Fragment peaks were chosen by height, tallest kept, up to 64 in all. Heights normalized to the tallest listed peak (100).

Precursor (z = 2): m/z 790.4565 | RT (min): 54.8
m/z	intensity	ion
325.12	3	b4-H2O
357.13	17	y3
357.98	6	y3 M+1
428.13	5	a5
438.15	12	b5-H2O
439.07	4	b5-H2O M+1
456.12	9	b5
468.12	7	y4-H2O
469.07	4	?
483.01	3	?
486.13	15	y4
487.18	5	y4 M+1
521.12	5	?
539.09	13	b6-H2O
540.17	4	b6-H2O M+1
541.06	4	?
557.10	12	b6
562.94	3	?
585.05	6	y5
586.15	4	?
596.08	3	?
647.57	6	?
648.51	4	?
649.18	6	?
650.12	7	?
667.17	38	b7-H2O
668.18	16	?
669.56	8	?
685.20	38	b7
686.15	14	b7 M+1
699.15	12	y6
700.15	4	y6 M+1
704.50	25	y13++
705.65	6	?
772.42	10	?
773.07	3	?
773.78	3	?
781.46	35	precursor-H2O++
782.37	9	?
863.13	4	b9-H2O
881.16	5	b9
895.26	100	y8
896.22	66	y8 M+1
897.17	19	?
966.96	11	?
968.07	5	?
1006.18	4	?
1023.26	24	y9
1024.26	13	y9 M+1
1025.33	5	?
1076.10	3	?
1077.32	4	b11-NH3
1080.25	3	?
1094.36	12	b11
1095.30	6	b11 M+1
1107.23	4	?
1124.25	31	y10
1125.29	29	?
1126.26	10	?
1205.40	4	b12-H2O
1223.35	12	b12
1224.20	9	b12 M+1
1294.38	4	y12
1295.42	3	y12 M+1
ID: ATLGLTQPVNVEPIK
Estimated confidence: confident, 99%
Chemical formula: C71H122N18O22
Precursor error: +0.2 ppm
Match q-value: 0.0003
Precursor neutral mass: 1578.898 Da

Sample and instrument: Enzymatic digestion was performed using trypsin. The data were collected using CID fragmentation. Fragment masses are of low resolution, good to about 0.5 m/z.